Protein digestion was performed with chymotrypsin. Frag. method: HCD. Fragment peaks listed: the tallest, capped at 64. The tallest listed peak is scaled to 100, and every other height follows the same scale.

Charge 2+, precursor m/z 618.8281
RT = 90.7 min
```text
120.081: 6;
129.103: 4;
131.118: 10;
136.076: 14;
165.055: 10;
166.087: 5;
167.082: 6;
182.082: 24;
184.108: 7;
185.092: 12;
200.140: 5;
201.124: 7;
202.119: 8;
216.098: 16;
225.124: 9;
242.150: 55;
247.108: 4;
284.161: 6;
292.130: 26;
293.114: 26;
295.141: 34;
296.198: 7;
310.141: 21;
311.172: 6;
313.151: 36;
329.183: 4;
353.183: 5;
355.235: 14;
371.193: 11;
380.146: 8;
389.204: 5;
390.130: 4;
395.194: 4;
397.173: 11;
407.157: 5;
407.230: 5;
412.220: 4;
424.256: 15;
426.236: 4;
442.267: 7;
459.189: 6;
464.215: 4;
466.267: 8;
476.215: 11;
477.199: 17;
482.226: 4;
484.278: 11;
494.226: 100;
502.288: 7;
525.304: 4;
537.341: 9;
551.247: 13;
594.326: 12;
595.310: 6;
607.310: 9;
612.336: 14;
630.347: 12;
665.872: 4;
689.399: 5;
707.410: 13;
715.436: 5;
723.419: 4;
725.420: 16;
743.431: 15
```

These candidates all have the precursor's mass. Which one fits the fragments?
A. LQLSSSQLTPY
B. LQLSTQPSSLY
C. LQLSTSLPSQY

It's C: LQLSTSLPSQY. Count of matched b and y ions: 4 for A, 4 for B and 10 for C.

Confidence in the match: 99%
Explained peaks: 182.082 y1, 310.141 y2, 397.173 y3, 494.226 y4, 607.310 y5, 242.150 b2, 355.235 b3, 442.267 b4, 630.347 b6, 743.431 b7, 292.130 y2-H2O, 293.114 y2-NH3, 380.146 y3-NH3, 476.215 y4-H2O, 477.199 y4-NH3, 225.124 b2-NH3, 424.256 b4-H2O, 525.304 b5-H2O, 612.336 b6-H2O, 725.420 b7-H2O, 715.436 a7, 167.082 int PS-H2O, 185.092 int PS, 201.124 int LS, 216.098 int SQ, 295.141 int PSQ-H2O, 311.172 int QLS-H2O, 313.151 int PSQ, 329.183 int QLS, 389.204 int LSTS, 426.236 int LPSQ, 136.076 immonium Y